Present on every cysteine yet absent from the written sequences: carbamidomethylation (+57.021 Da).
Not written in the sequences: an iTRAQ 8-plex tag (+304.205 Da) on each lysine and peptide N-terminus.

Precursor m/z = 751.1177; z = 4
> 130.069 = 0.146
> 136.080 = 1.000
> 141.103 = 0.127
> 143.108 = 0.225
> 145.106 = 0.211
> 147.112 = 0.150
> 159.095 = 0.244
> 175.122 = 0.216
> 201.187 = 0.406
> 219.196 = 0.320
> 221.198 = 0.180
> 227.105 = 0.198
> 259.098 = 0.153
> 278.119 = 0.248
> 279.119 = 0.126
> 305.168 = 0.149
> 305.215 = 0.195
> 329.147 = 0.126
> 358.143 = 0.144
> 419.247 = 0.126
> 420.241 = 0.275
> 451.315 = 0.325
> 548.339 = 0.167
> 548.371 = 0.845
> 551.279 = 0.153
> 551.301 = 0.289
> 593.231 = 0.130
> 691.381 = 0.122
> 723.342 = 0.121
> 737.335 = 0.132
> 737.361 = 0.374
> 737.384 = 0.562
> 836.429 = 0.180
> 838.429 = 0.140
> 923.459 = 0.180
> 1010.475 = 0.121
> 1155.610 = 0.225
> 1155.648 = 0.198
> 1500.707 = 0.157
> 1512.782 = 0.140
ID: DSSEKPEMYSGATSSVWTQFR (99%)
Chemical formula: C117[13C]14H201N33[15N]2O43S
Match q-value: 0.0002
Protein: Uncharacterized protein (Ahy_A08g037814, A0A445BS08)
Position in protein: 116-136
Organism: Arachis hypogaea
Explained peaks: y(5) = 737.384 | y(4) = 551.301 | b(1) = 420.241 | y(1) = 175.122 | b(5) = 1155.648 | tag ion = 305.215 | y(7) = 923.459 | y(6) = 836.429 | PEM internal = 358.143 | b(8) = 1512.782 | b(9)²⁺ = 838.429 | b(7)²⁺ = 691.381 | b(4) = 723.342

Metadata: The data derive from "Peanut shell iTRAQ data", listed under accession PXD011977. Organism(s): Arachis hypogaea. Sample conditions: run type: fraction series; material: shell; extract: high-pH reversed-phase peptide fraction; itraq channels: mixed treatment conditions. Protease: trypsin. Spectrometer: TripleTOF 5600.